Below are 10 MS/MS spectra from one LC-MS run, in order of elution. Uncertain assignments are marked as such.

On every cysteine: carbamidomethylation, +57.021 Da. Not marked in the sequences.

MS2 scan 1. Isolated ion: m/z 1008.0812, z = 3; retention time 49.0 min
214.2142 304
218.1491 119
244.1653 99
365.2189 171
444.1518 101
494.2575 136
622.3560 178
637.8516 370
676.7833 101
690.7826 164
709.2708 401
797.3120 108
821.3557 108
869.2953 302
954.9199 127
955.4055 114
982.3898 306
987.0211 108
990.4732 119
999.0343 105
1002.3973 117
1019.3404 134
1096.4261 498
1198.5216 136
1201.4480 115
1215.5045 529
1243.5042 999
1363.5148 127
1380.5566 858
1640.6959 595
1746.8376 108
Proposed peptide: RYCNDCINFHPDCAWCN[Deamidated]DKEFAK at M+1 (prob. 0.45); RYCNDCINFHPDCAWCNDKEFAK at M+2 (prob. 0.45)
A deamidated peptide is hard to tell from a heavier isotope of the unmodified one.
Protein's organism: Dreissena polymorpha
Matched peaks (best match): {"y2+": 218.1491, "y3+": 365.2189, "internal PDCA": 444.1518, "y4+": 494.2575, "y5+": 622.3560, "b10++": 690.7826, "b5+": 709.2708, "b6+": 869.2953, "b7+": 982.3898, "b8+": 1096.4261, "y9+": 1198.5216, "a9+": 1215.5045, "b9+": 1243.5042, "b10-NH3+": 1363.5148, "b10+": 1380.5566}

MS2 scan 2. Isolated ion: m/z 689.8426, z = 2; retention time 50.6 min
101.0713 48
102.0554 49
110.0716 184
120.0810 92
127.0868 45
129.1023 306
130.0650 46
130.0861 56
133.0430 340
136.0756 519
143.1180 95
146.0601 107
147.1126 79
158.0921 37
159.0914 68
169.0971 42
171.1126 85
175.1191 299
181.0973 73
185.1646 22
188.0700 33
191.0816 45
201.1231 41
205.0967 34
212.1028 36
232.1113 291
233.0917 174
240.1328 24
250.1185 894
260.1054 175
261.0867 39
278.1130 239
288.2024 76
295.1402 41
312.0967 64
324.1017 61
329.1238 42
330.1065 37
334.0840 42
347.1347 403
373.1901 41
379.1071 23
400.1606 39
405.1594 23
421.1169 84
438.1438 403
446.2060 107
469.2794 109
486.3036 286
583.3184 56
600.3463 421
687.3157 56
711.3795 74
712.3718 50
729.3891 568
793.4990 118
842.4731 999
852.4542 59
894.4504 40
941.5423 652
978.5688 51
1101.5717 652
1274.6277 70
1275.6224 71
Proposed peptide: NYCVIENPTIR (prob. 0.75); something unlisted (prob. 0.25)
Matched peaks: {"imm(E)": 102.0554, "imm(C(cam))": 133.0430, "imm(Y)": 136.0756, "y1-NH3+": 158.0921, "y1+": 175.1191, "internal NP": 212.1028, "a2+": 250.1185, "b2-H2O+": 260.1054, "b2-NH3+": 261.0867, "b2+": 278.1130, "y2+": 288.2024, "internal YC": 324.1017, "internal CVI": 373.1901, "b3-NH3+": 421.1169, "b3+": 438.1438, "y4-NH3+": 469.2794, "y4+": 486.3036, "y5-NH3+": 583.3184, "y5+": 600.3463, "y6-H2O+": 711.3795, "y6+": 729.3891, "y7+": 842.4731, "y8+": 941.5423, "y9+": 1101.5717}

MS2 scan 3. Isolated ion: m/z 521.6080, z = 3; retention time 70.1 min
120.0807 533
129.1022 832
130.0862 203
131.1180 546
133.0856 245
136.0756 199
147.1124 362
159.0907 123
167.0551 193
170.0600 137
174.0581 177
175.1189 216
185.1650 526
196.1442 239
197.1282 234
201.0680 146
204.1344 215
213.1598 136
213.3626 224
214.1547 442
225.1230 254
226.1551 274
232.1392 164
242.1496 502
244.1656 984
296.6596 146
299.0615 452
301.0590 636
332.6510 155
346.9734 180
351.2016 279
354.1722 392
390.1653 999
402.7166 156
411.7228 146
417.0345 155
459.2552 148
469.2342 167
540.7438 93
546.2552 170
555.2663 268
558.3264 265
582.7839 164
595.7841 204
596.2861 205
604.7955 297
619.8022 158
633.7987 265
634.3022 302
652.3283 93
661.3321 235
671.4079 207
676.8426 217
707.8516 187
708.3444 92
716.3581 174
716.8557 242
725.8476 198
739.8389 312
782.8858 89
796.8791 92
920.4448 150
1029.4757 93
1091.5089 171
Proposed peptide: IQIVGDDLLVTNPK with a calcium ion in place of two protons (+37.947 Da); the site is not settled (prob. 0.90)
Protein's organism: Dreissena polymorpha
Matched peaks: {"y1-H2O+": 129.1022, "y1-NH3+": 130.0862, "y1+": 147.1124, "a2+": 214.1547, "b2-NH3+": 225.1230, "y2-H2O+": 226.1551, "b2+": 242.1496, "y2+": 244.1656, "y4+": 459.2552, "y8++": 469.2342, "y10-H2O++": 546.2552, "y10++": 555.2663, "y5+": 558.3264, "y11-H2O++": 595.7841, "y11-NH3++": 596.2861, "y11++": 604.7955, "y12-H2O++": 652.3283, "y12++": 661.3321, "y6+": 671.4079, "y13-H2O++": 716.3581, "y13-NH3++": 716.8557, "y8-NH3+": 920.4448, "y10-H2O+": 1091.5089}

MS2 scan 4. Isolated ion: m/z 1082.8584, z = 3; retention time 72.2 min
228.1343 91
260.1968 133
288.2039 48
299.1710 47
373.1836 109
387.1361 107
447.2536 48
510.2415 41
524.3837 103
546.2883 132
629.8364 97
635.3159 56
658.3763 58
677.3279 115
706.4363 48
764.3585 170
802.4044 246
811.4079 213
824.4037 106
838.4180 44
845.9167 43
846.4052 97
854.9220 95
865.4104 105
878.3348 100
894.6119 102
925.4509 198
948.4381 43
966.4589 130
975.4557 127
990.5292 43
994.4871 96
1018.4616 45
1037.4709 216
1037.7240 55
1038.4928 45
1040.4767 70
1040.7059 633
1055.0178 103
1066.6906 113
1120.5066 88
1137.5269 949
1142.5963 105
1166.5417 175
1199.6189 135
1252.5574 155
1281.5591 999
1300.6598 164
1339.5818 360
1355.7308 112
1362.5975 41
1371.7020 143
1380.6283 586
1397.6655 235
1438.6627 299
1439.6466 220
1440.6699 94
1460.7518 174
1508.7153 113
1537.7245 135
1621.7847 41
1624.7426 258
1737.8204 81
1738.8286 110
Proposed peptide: RTDVYETTAEDVKLSVVSDPDTFMGNDIK at M+1 (prob. 0.99)
Residues the ladder does not order: R1-D3, V4-Y5, G25-D27, I28-K29
Matched peaks: {"y2+": 260.1968, "b3+": 373.1836, "b9-H2O++": 510.2415, "y5+": 546.2883, "b5+": 635.3159, "y6+": 677.3279, "b6+": 764.3585, "b14-H2O++": 802.4044, "b14++": 811.4079, "y7+": 824.4037, "b15-H2O++": 845.9167, "b15-NH3++": 846.4052, "b15++": 854.9220, "b7+": 865.4104, "y8+": 925.4509, "b8-H2O+": 948.4381, "b8+": 966.4589, "b9+": 1037.4709, "y9+": 1040.4767, "b19++": 1055.0178, "y10-NH3+": 1120.5066, "y10+": 1137.5269, "b10+": 1166.5417, "y11+": 1252.5574, "b11+": 1281.5591, "y12+": 1339.5818, "b12-H2O+": 1362.5975, "b12+": 1380.6283, "y13+": 1438.6627, "b13+": 1508.7153, "y14+": 1537.7245, "b14+": 1621.7847, "y15+": 1624.7426, "y16+": 1737.8204, "y16+ isotope": 1738.8286}

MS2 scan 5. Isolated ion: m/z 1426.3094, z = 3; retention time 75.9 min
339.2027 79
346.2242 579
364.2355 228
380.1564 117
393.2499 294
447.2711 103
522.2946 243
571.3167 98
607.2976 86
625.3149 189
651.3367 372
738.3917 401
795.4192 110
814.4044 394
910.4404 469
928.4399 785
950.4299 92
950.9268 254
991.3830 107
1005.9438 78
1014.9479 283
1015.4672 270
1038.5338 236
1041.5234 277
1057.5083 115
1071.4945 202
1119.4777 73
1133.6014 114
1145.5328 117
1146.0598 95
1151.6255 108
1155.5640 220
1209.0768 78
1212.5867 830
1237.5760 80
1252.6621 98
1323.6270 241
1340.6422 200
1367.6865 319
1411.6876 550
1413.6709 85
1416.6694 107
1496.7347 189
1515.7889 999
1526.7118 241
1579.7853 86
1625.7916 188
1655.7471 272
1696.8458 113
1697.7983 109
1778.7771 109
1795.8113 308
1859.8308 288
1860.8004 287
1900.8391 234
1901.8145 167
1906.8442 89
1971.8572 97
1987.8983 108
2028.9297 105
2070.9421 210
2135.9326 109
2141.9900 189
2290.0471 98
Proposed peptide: HILTCLGDKLTDEECDQLFQGM[Oxidation]EDAQGNINYEEFVK at M+1 (prob. 0.95)
Protein's organism: Dreissena polymorpha | Residues the ladder does not order: H1-L3, T4-C5, C15-D16, F34-K36
Matched peaks: {"b3-H2O+": 346.2242, "b3+": 364.2355, "y3+": 393.2499, "b4-H2O+": 447.2711, "y4+": 522.2946, "b5-H2O+": 607.2976, "b5+": 625.3149, "y5+": 651.3367, "b6+": 738.3917, "b7+": 795.4192, "y6+": 814.4044, "b8+": 910.4404, "y7+": 928.4399, "b16++": 950.9268, "b17-H2O++": 1005.9438, "b17++": 1014.9479, "b9+": 1038.5338, "y8+": 1041.5234, "b18++": 1071.4945, "b10-H2O+": 1133.6014, "b10+": 1151.6255, "y9+": 1155.5640, "b20++": 1209.0768, "y10+": 1212.5867, "b21++": 1237.5760, "b11+": 1252.6621, "y11-NH3+": 1323.6270, "y11+": 1340.6422, "b12+": 1367.6865, "y12+": 1411.6876, "b13+": 1496.7347, "y13+": 1526.7118, "b14+": 1625.7916, "y14+": 1655.7471, "y16-CH4SO+": 1795.8113, "y16+": 1859.8308, "b16+": 1900.8391, "y17+": 1987.8983, "b17+": 2028.9297, "y18-CH4SO+": 2070.9421, "b18+": 2141.9900}

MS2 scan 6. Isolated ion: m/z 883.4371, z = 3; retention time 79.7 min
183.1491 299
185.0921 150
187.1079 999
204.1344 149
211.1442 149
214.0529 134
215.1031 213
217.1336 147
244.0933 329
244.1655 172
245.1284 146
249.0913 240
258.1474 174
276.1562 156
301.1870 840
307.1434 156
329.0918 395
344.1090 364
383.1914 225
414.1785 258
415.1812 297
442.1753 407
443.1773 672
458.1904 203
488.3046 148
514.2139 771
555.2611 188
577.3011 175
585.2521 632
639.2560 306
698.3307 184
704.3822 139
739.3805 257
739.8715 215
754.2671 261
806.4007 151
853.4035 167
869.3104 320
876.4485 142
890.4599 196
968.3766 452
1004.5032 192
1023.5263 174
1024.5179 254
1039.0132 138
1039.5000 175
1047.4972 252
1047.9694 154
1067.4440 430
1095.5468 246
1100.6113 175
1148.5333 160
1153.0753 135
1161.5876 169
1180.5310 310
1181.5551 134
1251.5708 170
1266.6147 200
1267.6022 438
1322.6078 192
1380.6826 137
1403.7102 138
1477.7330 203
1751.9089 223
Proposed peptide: DVQDITSHPFFKDINWTDLVEK at M+1 (prob. 0.90)
Protein's organism: Dreissena polymorpha | Residues the ladder does not order: D1-V2, T6-H8, P9-I14, T17-D18, L19-V20, E21-K22
Matched peaks: {"a2+": 187.1079, "b2+": 215.1031, "y2-H2O+": 258.1474, "y2+": 276.1562, "b4+": 458.1904, "y4+": 488.3046, "y6+": 704.3822, "y14++": 876.4485, "y7+": 890.4599, "y8+": 1004.5032, "y17++": 1039.0132, "y18++": 1095.5468, "y19++": 1153.0753, "y14+": 1751.9089}

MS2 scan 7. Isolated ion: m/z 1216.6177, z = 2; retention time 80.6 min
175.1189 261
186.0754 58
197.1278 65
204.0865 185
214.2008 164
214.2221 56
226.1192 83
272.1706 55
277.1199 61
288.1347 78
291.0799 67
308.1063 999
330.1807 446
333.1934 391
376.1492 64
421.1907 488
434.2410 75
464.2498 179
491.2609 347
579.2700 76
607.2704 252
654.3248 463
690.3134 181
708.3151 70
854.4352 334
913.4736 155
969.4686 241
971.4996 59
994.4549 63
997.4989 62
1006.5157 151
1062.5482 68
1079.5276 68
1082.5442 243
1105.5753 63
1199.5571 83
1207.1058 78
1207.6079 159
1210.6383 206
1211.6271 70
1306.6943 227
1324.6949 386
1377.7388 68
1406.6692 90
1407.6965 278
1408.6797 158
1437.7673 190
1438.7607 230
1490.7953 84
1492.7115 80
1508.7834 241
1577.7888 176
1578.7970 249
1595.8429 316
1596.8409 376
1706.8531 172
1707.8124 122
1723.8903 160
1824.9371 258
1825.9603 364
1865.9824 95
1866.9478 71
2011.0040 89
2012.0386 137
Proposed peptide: FCIWTQSAINKLDSIYGTWK at M+1 (prob. 0.99)
Protein's organism: Dreissena polymorpha | Residues the ladder does not order: F1-C2, S14-I15, W19-K20
Matched peaks: {"internal WT": 288.1347, "b2+": 308.1063, "y2+": 333.1934, "b3+": 421.1907, "y3+": 434.2410, "y4+": 491.2609, "b4+": 607.2704, "y5+": 654.3248, "b5-H2O+": 690.3134, "b5+": 708.3151, "y7+": 854.4352, "y8+": 969.4686, "b8+": 994.4549, "y17-NH3++": 997.4989, "y18++": 1062.5482, "y9+": 1082.5442, "p-H2O++": 1207.1058, "p-NH3++": 1207.6079, "y10+": 1210.6383, "y11-H2O+": 1306.6943, "y11+": 1324.6949, "y12+": 1437.7673, "y12+ isotope": 1438.7607, "y13-H2O+": 1490.7953, "y13+": 1508.7834, "b13+": 1577.7888, "y14-NH3+": 1578.7970, "y14+": 1595.8429, "y14+ isotope": 1596.8409, "y15-NH3+": 1706.8531, "y15+": 1723.8903, "y16+": 1824.9371, "y17+": 2011.0040}

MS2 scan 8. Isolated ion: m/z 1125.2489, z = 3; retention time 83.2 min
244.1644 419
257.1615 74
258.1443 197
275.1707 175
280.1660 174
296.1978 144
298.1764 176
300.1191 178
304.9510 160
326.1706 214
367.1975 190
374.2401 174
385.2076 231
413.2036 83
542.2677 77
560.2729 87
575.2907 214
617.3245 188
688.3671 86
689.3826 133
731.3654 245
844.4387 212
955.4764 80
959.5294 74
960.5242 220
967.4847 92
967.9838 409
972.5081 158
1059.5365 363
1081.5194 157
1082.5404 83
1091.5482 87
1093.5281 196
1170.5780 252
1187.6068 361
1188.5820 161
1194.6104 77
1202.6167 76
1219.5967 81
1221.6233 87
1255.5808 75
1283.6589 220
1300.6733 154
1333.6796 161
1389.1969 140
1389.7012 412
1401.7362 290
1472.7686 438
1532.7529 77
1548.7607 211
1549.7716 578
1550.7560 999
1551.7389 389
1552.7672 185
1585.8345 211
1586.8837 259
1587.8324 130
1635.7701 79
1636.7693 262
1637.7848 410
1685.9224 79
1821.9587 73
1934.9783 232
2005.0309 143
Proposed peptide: LTESFQTSAEQLQSHVLATIQSQLNNEVQK at M+2 (prob. 0.85); something unlisted (prob. 0.15)
Protein's organism: Dreissena polymorpha | Residues the ladder does not order: L1-Q6, T7-S14, H15-V16, N26-E27, Q29-K30
Matched peaks: {"y2-H2O+": 257.1615, "y2-NH3+": 258.1443, "y2+": 275.1707, "b3-H2O+": 326.1706, "y3+": 374.2401, "b4-H2O+": 413.2036, "b5-H2O+": 560.2729, "y5+": 617.3245, "y6+": 731.3654, "y7+": 844.4387, "y8-NH3+": 955.4764, "y8+": 972.5081, "y9+": 1059.5365, "y10-NH3+": 1170.5780, "y10+": 1187.6068, "y11-NH3+": 1283.6589, "y11+": 1300.6733, "y24++": 1333.6796, "y25-NH3++": 1389.1969, "y25-NH3++ isotope": 1389.7012, "y12+": 1401.7362, "y13+": 1472.7686, "b14-H2O+": 1532.7529, "b14+": 1550.7560, "y14+": 1585.8345, "y16+": 1821.9587}

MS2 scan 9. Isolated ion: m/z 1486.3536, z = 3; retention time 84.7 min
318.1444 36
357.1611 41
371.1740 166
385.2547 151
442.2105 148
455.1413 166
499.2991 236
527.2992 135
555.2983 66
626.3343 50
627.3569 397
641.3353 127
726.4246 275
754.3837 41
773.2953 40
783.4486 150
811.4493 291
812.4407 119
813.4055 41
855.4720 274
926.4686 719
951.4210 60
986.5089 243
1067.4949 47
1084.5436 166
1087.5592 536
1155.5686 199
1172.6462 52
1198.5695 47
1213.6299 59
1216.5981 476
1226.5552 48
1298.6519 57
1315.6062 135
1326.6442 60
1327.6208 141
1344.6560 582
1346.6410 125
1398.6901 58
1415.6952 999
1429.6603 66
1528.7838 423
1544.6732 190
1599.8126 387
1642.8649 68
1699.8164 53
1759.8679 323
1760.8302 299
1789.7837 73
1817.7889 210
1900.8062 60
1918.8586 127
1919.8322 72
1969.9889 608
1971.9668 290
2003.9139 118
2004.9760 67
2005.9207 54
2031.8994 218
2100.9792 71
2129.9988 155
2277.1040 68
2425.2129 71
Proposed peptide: IREQNGIDGTACNDCLTIM[Oxidation]FCPLCALAQETMEVQNIPR at M+2 (prob. 0.99)
Protein's organism: Dreissena polymorpha | Residues the ladder does not order: I1-Q4, G6-I7, G9-T10, C15-L16, P22-L23, I36-R38
Matched peaks: {"internal CPL": 371.1740, "y3+": 385.2547, "internal PLCA": 442.2105, "internal M[Oxidation]FC": 455.1413, "y4+": 499.2991, "b4+": 527.2992, "internal PLCAL": 555.2983, "internal PLCALA": 626.3343, "y5+": 627.3569, "b5+": 641.3353, "y6+": 726.4246, "a7+": 783.4486, "b7+": 811.4493, "y7+": 855.4720, "b8+": 926.4686, "b17-NH3++": 951.4210, "y8+": 986.5089, "b10-NH3+": 1067.4949, "b10+": 1084.5436, "y9+": 1087.5592, "b11+": 1155.5686, "y10-H2O+": 1198.5695, "y10+": 1216.5981, "b12+": 1315.6062, "y11-H2O+": 1326.6442, "y11-NH3+": 1327.6208, "y11+": 1344.6560, "y12-NH3+": 1398.6901, "y12+": 1415.6952, "b13+": 1429.6603, "y13+": 1528.7838, "b14+": 1544.6732, "y14+": 1599.8126, "y15+": 1759.8679, "b16+": 1817.7889, "b17-H2O+": 1900.8062, "b17+": 1918.8586, "y17+": 1969.9889, "b18+": 2031.8994, "y18+": 2129.9988, "y19+": 2277.1040}

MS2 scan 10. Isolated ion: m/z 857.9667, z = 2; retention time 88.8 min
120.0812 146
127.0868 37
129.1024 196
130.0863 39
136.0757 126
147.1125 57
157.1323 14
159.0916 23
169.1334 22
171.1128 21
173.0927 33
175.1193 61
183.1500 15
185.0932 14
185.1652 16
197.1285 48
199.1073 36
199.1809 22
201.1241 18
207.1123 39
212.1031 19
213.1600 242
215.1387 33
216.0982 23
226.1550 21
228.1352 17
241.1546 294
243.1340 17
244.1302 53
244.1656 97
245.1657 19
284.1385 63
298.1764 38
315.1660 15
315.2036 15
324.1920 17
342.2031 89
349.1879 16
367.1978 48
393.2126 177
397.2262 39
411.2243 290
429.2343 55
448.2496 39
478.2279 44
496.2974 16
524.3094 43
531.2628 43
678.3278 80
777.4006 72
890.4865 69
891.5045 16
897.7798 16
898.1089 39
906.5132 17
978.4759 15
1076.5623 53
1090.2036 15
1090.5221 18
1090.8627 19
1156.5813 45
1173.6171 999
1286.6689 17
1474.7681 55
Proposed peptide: [Delta:H(2)C(2)]-TITSIPWIVFNNQR (prob. 0.85); something unlisted (prob. 0.15)
Protein's organism: Dreissena polymorpha | Residues the ladder does not order: T1-I2, N11-Q13
Matched peaks: {"imm(F)": 120.0812, "imm(W)": 159.0916, "y1+": 175.1193, "internal IT-H2O": 197.1285, "internal SI": 201.1241, "a2+": 213.1600, "internal IT": 215.1387, "b2+": 241.1546, "internal PW": 284.1385, "internal SIP": 298.1764, "b3-H2O+": 324.1920, "b3+": 342.2031, "internal IPW": 397.2262, "b4-H2O+": 411.2243, "b4+": 429.2343, "b5-H2O+": 524.3094, "y4+": 531.2628, "y5+": 678.3278, "y6+": 777.4006, "y7+": 890.4865, "y8+": 1076.5623, "y9-NH3+": 1156.5813, "y9+": 1173.6171, "y12+": 1474.7681}

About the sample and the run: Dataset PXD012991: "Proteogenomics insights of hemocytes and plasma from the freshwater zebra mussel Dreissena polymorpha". The sample was sourced from Dreissena polymorpha. Enzyme: trypsin. Instrument used: Q Exactive.